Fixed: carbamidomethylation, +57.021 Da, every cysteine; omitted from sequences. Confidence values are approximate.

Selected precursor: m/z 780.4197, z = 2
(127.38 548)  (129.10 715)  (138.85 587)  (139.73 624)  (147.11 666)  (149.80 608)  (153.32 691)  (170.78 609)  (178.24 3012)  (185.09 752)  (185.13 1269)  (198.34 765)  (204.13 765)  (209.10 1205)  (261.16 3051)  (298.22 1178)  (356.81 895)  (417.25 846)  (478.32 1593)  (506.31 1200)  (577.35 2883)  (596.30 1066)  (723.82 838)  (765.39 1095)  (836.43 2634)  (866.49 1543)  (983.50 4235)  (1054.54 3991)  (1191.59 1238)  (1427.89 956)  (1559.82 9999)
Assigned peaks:
ion	m/z
y1-H2O	129.10
y1	147.11
b2	185.13
y2	204.13
int(AH)	209.10
y3	261.16
b3	298.22
y5	417.25
b5	506.31
b6	577.35
y12^2	596.30
y8	765.39
y9	836.43
b9	866.49
y10	983.50
y11	1054.54
y12	1191.59
Potential peptides:
1. ALLAHAFAAYNGVGGK | 99%
Calculated monoisotopic mass: 1558.8256 Da | Error: -0.5 ppm | Share of listed intensity explained: 57% | Cleavages seen: 12 of 15 | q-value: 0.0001 | Protein: EIF-2-alpha kinase activator GCN1 (LOC113504678, A0A7E5WRW0) | Residues: 338-353 | Organism: Trichoplusia ni | Stretches of unproven order: A1-L2, Y10-N11, G12-V13

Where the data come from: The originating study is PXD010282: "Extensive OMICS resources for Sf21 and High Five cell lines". The study's record names Spodoptera frugiperda and Trichoplusia ni. Sample conditions: strain: High Five; material: cells; extract: tryptic peptides, high pH reversed-phase prefractionated; method: MaxQuant Andromeda peak list, HCD FTMS. Proteolysis was carried out with trypsin. Multiply charged fragments may be listed at their singly charged m/z, since the data were charge-deconvoluted.